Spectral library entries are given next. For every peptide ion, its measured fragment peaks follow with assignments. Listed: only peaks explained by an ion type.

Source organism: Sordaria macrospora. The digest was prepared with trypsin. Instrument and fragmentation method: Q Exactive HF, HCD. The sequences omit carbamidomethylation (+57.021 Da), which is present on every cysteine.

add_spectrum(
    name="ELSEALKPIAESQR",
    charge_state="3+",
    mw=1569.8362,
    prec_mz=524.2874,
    mz=[928.519, 800.426, 783.394, 703.375, 590.290, 519.252, 512.233, 401.200, 390.210, 312.154, 288.119, 270.108, 242.187, 225.125, 217.083, 215.140, 211.145, 201.086, 199.072, 189.088, 183.149, 175.119],
    intensity=[6, 100, 4, 14, 30, 5, 5, 4, 16, 4, 37, 3, 7, 5, 32, 44, 4, 5, 6, 14, 14, 7],
    annotation=["y8", "y7", "y7-NH3", "y6", "y5", "y4", "b5-H2O", "internal LSEA", "y3", "b3-H2O", "internal SEA", "internal SEA-H2O", "internal LK", "b2-H2O", "internal SE", "a2", "internal PI", "internal EA", "internal SE-H2O", "internal SE-CO", "internal PI-CO", "y1"]
)
Assignment confidence: 98%

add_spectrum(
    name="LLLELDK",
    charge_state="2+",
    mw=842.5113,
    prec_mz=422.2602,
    mz=[617.352, 504.274, 375.222, 262.140, 243.134, 227.176, 199.181, 147.114, 86.097],
    intensity=[17, 5, 8, 7, 11, 7, 50, 8, 100],
    annotation=["y5", "y4", "y3", "y2", "internal LE", "b2", "a2", "y1", "L/I immonium"]
)
Assignment confidence: 90%

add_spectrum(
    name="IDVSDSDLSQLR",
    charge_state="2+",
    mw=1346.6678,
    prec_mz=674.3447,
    mz=[1234.592, 1119.569, 1020.498, 1002.488, 933.469, 818.439, 731.404, 616.379, 503.296, 416.264, 328.188, 302.135, 288.204, 284.126, 271.176, 229.119, 215.104, 201.124, 187.109, 175.120, 169.099, 159.113, 101.072],
    intensity=[28, 32, 100, 8, 48, 50, 12, 35, 29, 3, 9, 5, 9, 4, 3, 77, 8, 34, 28, 25, 3, 12, 3],
    annotation=["y11", "y10", "y9", "y9-H2O", "y8", "y7", "y6", "y5", "y4", "y3", "b3", "internal DVS", "y2", "internal DVS-H2O", "y2-NH3", "b2", "internal DV", "a2", "internal VS", "y1", "internal VS-H2O", "internal VS-CO", "Q immonium"]
)
Assignment confidence: 99%